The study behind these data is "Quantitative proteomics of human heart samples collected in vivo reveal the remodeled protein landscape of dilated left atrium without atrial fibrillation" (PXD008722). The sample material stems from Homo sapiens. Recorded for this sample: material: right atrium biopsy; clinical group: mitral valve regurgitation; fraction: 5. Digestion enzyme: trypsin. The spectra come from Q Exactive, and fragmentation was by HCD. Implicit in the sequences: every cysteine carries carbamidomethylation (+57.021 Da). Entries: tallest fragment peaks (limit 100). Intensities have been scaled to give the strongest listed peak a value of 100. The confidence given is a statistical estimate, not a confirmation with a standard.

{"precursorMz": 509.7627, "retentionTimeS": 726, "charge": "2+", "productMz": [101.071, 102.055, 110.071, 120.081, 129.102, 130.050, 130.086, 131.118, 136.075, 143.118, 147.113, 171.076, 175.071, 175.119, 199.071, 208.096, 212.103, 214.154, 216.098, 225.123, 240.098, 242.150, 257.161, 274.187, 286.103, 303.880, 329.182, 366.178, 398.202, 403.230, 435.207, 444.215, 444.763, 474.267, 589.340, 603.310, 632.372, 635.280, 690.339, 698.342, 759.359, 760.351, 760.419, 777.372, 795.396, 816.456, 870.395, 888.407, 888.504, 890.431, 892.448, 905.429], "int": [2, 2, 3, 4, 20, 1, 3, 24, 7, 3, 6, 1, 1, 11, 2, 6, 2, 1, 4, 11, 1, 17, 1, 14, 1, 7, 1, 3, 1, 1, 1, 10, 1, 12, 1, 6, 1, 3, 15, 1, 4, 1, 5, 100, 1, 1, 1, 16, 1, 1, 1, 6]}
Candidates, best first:
#1 LQSSEAEVR (near certain)
Molecular formula: C41H71N13O17
Error: +1.7 ppm
Cleavages seen: 8 of 8
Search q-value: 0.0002
Taxon: Homo sapiens
Order not fixed by the main ion series: none
Identified fragments: y(7) = 777.372 | b(2) = 242.150 | y(8)-17 = 888.407 | y(6) = 690.339 | y(2) = 274.187 | y(4) = 474.267 | b(2)-17 = 225.123 | y(1) = 175.119 | y(8)-18^2 = 444.215 | y(5) = 603.310 | y(8) = 905.429 | int QS = 216.098 | y(7)-18 = 759.359 | imm Q = 101.071 | imm E = 102.055 | b(3) = 329.182 | y(3) = 403.230 | y(2)-17 = 257.161 | int SS = 175.071 | y(7)-17 = 760.351 | a(2) = 214.154 | b(4)-18 = 398.202